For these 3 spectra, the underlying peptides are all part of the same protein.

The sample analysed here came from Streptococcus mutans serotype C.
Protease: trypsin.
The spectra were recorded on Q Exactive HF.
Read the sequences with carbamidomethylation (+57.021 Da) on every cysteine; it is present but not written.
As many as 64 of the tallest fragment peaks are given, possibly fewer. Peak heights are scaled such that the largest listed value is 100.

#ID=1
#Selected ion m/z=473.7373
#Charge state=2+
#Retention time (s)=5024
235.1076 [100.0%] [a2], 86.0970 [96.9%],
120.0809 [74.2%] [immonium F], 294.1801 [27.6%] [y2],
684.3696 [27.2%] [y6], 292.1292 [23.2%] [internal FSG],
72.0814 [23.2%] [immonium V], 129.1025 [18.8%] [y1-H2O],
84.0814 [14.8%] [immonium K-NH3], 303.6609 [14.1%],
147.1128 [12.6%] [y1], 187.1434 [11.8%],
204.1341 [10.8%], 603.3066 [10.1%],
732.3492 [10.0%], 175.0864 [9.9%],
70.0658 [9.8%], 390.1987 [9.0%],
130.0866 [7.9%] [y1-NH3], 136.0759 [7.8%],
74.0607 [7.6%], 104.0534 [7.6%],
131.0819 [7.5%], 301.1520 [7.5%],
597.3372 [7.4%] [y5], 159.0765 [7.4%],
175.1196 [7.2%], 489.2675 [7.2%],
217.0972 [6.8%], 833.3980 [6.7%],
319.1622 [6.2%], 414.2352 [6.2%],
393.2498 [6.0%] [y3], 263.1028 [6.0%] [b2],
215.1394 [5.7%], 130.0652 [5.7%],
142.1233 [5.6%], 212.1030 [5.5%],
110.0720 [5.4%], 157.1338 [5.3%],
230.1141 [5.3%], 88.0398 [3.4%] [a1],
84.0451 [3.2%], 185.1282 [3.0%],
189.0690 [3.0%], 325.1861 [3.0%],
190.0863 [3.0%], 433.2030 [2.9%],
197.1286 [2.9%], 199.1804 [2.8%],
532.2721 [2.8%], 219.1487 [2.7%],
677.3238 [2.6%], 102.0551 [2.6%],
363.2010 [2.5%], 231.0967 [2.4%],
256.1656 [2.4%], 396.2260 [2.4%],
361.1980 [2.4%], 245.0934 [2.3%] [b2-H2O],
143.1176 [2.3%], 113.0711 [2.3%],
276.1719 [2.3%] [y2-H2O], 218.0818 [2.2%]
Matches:
1. DFSGFVFK: high, 99%
Probable co-eluting peptide: ASAALILTGMVADGK (3+, m/z 473.26): b2 159.0765, y2 204.1341, b3 230.1141, b4 301.1520, y3 319.1622, y4 390.1987, b5 414.2352, y5 489.2675, y7 677.3238

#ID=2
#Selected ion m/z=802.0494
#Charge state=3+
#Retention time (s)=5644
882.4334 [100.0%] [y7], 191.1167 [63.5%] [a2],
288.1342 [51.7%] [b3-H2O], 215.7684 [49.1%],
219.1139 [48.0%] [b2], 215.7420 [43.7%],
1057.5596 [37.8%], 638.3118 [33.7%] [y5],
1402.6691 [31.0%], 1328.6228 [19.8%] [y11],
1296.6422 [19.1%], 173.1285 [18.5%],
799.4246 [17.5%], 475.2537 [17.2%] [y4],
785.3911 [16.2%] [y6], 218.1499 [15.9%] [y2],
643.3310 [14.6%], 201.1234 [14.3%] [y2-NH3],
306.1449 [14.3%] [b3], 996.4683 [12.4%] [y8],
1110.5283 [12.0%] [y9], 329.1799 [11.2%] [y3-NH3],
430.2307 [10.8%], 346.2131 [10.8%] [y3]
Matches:
1. FASIEDGDKLFANNPFYEQAK: high, 99%

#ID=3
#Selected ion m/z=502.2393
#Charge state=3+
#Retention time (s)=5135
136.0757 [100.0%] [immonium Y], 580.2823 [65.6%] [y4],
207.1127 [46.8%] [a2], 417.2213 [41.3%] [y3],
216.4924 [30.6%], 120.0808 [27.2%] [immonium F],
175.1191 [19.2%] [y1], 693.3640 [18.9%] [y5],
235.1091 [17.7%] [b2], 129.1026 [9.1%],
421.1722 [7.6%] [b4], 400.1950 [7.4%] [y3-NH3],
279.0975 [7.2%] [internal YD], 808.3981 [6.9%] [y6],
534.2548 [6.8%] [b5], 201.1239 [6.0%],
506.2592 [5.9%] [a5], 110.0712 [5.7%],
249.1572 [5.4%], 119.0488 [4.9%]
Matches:
1. SFEGLYDLYNQR: high, 99%

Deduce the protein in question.
Peptide chain release factor 3 (prfC, Q8DV91).

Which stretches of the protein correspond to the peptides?
SFEGLYDLYNQR (175-186), FASIEDGDKLFANNPFYEQAK (196-216), DFSGFVFK (284-291).

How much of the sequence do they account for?
41 of its 514 residues (8%).